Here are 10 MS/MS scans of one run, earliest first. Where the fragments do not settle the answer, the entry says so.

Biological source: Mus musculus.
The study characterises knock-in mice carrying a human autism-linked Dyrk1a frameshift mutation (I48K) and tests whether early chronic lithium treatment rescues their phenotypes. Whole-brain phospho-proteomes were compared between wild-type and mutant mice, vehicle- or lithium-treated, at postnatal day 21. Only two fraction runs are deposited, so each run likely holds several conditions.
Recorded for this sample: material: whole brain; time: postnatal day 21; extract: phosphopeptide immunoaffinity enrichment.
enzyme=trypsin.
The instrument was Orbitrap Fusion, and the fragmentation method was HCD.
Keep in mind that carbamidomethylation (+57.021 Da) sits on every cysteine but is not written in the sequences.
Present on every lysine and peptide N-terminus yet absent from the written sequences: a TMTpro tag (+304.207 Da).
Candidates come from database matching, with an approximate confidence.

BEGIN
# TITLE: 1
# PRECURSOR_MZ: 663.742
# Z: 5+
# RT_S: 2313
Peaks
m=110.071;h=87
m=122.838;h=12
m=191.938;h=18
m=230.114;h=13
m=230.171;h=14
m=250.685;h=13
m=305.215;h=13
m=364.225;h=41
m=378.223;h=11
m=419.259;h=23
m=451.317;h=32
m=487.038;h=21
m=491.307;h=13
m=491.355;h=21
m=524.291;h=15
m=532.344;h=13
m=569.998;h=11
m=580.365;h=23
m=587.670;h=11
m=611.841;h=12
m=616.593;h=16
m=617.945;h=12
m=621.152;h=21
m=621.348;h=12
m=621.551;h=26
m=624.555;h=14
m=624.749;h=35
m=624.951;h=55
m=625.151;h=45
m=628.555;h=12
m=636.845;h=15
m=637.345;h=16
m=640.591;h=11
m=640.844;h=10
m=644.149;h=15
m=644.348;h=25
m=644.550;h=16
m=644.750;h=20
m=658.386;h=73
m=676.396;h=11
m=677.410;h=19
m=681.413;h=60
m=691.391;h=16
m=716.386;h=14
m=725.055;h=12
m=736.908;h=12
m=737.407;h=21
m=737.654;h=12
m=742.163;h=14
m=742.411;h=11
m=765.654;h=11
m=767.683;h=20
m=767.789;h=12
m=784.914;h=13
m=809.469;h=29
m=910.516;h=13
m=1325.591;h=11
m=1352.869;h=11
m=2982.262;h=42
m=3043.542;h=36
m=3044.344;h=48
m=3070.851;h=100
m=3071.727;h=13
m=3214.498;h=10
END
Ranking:
1. NLGS(+79.97)PPKS(+79.97)PTHASPQHTQTEK | 40%
2. NLGS(+79.97)PPKSPTHAS(+79.97)PQHTQTEK | 25%
3. NLGSPPKS(+79.97)PTHAS(+79.97)PQHTQTEK | 15%
4. NLGS(+79.97)PPKSPT(+79.97)HASPQHTQTEK | 5%
The fragments leave the site open.
Peak annotations, taking the likeliest candidate: 451.317: y1; 580.365: y2; 681.413: y3; 809.469: y4; 910.516: y5; 524.291: y6^2; 636.845: y8^2; 419.259: b1; 532.344: b2; 658.386: b4-H3PO4; 644.149: precursor-H3PO4^5; 110.071: Imm-H; 305.215: cleaved tag; 637.345: y8^2 M+1; 644.348: precursor-H3PO4^5 M+1; 644.550: precursor-H3PO4^5 M+2; 644.750: precursor-H3PO4^5 M+3

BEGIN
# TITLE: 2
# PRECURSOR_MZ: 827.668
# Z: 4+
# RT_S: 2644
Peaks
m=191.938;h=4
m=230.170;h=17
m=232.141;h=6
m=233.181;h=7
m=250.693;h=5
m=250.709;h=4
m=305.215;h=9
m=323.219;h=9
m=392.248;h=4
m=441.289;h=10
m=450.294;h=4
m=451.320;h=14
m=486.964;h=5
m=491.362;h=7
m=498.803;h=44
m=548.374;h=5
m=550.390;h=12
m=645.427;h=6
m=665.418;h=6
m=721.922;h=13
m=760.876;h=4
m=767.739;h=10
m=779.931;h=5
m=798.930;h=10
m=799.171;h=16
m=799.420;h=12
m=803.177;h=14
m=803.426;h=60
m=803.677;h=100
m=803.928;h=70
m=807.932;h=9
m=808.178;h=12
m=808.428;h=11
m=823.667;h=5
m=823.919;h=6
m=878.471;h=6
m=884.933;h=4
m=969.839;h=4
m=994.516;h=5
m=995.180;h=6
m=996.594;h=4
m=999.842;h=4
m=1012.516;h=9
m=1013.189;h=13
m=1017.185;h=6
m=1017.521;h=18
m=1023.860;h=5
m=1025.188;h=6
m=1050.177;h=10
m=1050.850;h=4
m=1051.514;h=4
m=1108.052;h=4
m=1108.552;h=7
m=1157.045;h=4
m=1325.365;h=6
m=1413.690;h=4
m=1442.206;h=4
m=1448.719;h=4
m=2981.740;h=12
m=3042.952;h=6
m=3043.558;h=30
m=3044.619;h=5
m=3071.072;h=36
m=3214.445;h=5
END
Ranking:
1. SGKNSQEDS(+79.97)EDSEEKDVK | 80%
2. SGKNS(+79.97)QEDSEDSEEKDVK | 5%
The fragments leave the site open.
Peak annotations, taking the likeliest candidate: 451.320: y1; 550.390: y2; 665.418: y3; 721.922: y7^2; 1157.045: y14^2; 392.248: b1; 441.289: b3^2; 878.471: y10-H3PO4^2; 1108.052: y14-H3PO4^2; 803.177: precursor-H3PO4^4; 305.215: cleaved tag; 1108.552: y14-H3PO4^2 M+1

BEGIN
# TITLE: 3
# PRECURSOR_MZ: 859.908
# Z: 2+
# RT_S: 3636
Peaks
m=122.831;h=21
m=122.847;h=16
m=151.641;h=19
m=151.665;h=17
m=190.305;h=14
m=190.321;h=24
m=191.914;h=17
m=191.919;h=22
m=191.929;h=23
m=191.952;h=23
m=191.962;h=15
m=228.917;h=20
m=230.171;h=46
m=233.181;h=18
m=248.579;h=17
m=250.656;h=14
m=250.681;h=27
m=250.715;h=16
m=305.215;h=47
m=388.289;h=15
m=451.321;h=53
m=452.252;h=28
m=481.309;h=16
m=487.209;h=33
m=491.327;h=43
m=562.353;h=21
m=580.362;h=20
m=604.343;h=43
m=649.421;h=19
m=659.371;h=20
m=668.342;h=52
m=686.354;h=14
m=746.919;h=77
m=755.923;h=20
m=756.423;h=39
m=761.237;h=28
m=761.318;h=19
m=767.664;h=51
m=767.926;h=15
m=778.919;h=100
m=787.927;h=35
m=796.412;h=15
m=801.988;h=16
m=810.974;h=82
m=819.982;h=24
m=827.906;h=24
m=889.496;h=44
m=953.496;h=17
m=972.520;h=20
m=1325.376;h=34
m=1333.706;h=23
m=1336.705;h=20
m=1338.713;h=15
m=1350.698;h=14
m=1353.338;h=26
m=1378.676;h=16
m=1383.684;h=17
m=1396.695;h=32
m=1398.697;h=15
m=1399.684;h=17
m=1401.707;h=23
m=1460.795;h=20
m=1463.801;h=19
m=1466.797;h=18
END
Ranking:
1. M(+15.99)FS(+79.97)PM(+15.99)EEK | 90%
Monoisotopic mass: 1717.7953 Da
Peak annotations: 451.321: y1; 580.362: y2; 953.496: y5; 452.252: b1; 562.353: y2-H2O; 889.496: y5-CH4SO; 668.342: b3-H3PO4; 827.906: precursor-CH4SO^2; 305.215: cleaved tag

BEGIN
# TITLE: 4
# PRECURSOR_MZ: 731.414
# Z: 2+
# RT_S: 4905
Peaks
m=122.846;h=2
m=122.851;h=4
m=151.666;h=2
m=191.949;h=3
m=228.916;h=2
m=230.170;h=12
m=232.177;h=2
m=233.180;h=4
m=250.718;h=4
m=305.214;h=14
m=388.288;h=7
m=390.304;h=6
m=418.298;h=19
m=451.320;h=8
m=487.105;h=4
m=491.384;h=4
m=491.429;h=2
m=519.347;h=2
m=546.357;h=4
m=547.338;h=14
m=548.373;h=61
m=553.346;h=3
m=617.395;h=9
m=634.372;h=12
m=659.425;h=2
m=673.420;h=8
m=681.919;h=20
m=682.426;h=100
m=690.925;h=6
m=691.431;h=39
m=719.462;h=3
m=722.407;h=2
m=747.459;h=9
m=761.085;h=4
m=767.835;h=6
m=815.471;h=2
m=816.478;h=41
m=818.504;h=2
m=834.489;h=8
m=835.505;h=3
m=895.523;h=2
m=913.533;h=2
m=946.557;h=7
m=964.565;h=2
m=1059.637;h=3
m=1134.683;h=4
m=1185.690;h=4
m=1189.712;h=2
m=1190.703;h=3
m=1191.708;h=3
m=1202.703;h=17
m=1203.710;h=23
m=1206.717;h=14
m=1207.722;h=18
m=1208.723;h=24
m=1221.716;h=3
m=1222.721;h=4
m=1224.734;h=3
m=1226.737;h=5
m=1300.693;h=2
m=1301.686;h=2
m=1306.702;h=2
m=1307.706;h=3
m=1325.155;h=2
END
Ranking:
1. LESLS(+79.97)PK | 85%
Monoisotopic mass: 1460.8137 Da
Peak annotations: 451.320: y1; 548.373: y2; 418.298: b1; 547.338: b2; 634.372: b3; 747.459: b4; 617.395: y3-H3PO4; 946.557: y6-H3PO4; 816.478: b5-H3PO4; 913.533: b6-H3PO4; 390.304: a1; 519.347: a2; 719.462: a4; 682.426: precursor-H3PO4^2; 722.407: precursor-H2O^2; 305.214: cleaved tag

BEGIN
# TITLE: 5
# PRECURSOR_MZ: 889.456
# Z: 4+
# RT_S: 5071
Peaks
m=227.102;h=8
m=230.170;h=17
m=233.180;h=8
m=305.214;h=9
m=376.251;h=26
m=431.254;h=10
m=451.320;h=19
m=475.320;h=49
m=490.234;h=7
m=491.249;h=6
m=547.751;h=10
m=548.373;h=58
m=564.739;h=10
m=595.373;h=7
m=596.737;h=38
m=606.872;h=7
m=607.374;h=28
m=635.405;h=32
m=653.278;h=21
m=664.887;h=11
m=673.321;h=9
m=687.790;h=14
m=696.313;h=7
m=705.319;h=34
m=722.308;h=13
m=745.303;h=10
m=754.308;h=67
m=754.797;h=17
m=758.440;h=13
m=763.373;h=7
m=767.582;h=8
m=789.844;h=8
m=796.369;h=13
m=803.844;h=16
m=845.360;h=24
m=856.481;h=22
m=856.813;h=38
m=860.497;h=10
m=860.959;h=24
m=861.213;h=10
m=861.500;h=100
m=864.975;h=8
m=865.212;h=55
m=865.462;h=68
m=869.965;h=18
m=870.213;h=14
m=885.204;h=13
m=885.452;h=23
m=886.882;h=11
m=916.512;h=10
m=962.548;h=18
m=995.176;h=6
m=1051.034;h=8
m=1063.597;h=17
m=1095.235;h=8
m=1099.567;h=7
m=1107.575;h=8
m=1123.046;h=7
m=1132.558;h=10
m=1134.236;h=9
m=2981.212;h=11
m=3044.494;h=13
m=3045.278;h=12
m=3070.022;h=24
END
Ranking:
1. SRLVRPLSMS(+79.97)HS(+79.97)FDLSDVTTPESPK | 15%
2. S(+79.97)RLVRPLSMS(+79.97)HSFDLSDVTTPESPK | 10%
3. SRLVRPLSMSHS(+79.97)FDLS(+79.97)DVTTPESPK | 10%
4. S(+79.97)RLVRPLS(+79.97)MSHSFDLSDVTTPESPK | 10%
The fragments leave the site open.
Peak annotations, taking the likeliest candidate: 451.320: y1; 548.373: y2; 635.405: y3; 861.500: y5; 431.254: y5^2; 962.548: y6; 1063.597: y7; 376.251: b7^3; 305.214: cleaved tag

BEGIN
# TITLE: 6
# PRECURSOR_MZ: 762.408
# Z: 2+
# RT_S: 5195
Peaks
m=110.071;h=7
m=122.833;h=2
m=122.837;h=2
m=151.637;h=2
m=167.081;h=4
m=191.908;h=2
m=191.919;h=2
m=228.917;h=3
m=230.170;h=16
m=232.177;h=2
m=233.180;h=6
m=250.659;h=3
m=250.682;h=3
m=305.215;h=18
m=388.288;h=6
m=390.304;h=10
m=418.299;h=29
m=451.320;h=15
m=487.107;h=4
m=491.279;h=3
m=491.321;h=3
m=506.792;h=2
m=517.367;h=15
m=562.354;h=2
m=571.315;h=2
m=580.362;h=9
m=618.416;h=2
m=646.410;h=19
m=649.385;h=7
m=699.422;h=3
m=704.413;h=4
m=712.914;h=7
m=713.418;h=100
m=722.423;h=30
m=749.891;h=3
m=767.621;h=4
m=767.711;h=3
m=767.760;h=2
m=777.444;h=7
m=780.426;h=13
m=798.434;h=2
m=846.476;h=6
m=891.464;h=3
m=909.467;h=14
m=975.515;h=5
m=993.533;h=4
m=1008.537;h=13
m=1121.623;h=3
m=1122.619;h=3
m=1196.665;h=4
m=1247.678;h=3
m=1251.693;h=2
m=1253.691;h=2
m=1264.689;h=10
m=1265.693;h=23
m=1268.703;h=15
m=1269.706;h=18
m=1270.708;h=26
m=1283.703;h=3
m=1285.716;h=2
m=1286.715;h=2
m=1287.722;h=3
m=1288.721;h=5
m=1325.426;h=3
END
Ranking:
1. LVEMS(+79.97)EK | 90%
Monoisotopic mass: 1522.7963 Da
Peak annotations: 451.320: y1; 580.362: y2; 418.299: b1; 517.367: b2; 646.410: b3; 777.444: b4; 562.354: y2-H2O; 649.385: y3-H3PO4; 780.426: y4-H3PO4; 909.467: y5-H3PO4; 1008.537: y6-H3PO4; 846.476: b5-H3PO4; 975.515: b6-H3PO4; 390.304: a1; 618.416: a3; 713.418: precursor-H3PO4^2; 305.215: cleaved tag

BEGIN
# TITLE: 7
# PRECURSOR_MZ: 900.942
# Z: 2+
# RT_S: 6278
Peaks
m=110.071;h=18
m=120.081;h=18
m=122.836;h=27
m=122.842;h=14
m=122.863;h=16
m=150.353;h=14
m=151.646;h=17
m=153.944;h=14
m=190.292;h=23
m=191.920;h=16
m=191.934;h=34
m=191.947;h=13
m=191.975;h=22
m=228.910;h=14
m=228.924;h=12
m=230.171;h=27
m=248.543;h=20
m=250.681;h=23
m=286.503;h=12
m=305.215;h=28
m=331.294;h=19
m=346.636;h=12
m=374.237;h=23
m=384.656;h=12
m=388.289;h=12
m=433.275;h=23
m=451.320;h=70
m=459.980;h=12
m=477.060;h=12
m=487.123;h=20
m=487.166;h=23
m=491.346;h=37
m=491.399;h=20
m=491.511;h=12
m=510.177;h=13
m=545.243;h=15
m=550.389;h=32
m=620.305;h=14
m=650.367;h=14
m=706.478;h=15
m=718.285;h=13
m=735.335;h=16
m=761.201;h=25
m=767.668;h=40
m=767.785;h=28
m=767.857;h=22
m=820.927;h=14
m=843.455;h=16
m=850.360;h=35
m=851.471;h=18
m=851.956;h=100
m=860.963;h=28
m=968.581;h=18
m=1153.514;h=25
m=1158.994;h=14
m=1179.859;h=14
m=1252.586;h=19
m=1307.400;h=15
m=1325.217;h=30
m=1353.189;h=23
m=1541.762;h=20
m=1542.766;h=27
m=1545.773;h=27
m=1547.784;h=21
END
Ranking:
1. S(+79.97)MDDDFGVVK | 95%
Monoisotopic mass: 1799.8662 Da
Peak annotations: 451.320: y1; 550.389: y2; 706.478: y4; 968.581: y6; 718.285: b3; 620.305: b3-H3PO4; 735.335: b4-H3PO4; 850.360: b5-H3PO4; 1153.514: b8-H3PO4; 1252.586: b9-H3PO4; 851.956: precursor-H3PO4^2; 120.081: Imm-F; 305.215: cleaved tag

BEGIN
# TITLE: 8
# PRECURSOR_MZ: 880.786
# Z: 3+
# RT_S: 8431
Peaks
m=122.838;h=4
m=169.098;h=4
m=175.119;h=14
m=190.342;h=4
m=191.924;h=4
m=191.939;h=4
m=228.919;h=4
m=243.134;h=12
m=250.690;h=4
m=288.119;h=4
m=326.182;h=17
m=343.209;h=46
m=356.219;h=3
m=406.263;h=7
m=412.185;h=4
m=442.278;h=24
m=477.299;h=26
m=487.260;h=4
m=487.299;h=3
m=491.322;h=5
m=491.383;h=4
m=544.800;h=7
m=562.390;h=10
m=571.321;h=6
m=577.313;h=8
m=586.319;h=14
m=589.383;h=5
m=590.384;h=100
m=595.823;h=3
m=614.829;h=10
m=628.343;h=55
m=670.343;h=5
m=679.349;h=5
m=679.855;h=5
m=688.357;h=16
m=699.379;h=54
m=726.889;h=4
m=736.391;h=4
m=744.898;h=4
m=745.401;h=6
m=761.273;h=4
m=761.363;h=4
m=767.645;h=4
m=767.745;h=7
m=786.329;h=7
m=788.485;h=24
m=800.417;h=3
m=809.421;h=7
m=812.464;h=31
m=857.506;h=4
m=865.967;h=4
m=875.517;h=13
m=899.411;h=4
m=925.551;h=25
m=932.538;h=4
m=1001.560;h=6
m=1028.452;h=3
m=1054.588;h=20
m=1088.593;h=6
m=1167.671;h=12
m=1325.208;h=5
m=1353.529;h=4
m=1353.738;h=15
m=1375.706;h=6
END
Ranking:
1. TALPTSGS(+79.97)STGELELLAGEVPAR | 75%
2. TALPTSGSS(+79.97)TGELELLAGEVPAR | 20%
The fragments leave the site open.
Peak annotations, taking the likeliest candidate: 175.119: y1; 343.209: y3; 442.278: y4; 571.321: y5; 628.343: y6; 699.379: y7; 812.464: y8; 925.551: y9; 1054.588: y10; 1167.671: y11; 1353.738: y13; 406.263: b1; 477.299: b2; 590.384: b3; 788.485: b5; 875.517: b6; 932.538: b7; 326.182: y3-NH3; 857.506: b6-H2O; 1001.560: b8-H3PO4; 1088.593: b9-H3PO4; 1375.706: b12-H3PO4; 562.390: a3; 169.098: int(PA); 243.134: int(EL); 288.119: int(TGE); 356.219: int(LEL)

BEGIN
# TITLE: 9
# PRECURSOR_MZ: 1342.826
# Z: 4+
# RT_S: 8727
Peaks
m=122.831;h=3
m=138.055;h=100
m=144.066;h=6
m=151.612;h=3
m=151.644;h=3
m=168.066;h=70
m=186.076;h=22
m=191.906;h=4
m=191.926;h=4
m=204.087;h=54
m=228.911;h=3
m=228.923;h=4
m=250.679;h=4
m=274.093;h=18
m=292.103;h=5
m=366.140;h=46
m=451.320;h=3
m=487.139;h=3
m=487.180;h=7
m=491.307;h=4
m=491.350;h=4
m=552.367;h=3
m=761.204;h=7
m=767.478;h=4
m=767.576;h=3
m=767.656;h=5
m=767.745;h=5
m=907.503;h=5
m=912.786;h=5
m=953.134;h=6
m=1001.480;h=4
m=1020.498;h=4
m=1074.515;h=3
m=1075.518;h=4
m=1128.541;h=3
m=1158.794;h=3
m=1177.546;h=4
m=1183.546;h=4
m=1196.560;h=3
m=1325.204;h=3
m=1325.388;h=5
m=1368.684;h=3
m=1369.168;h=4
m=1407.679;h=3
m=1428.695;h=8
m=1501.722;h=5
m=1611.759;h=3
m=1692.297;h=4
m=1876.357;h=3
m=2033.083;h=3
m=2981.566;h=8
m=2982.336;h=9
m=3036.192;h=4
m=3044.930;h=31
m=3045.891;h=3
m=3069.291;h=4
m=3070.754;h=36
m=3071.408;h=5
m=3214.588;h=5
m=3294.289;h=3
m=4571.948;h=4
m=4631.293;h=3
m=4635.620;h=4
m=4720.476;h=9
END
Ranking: none found

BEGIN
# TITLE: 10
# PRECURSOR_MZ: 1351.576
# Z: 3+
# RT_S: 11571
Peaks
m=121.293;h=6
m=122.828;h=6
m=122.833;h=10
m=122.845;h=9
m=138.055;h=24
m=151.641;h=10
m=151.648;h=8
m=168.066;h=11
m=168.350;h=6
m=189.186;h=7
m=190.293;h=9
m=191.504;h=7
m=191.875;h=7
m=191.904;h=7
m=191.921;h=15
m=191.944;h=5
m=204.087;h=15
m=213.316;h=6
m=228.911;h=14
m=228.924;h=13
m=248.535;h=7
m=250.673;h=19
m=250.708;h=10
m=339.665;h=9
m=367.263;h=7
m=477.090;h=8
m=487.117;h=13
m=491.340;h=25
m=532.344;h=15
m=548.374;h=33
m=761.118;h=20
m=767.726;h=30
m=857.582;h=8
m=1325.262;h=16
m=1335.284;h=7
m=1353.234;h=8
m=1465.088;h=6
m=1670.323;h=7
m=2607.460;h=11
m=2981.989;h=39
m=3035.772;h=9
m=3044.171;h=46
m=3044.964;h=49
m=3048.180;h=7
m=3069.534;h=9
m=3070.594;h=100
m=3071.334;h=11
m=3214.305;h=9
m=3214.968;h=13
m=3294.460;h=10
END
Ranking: unknown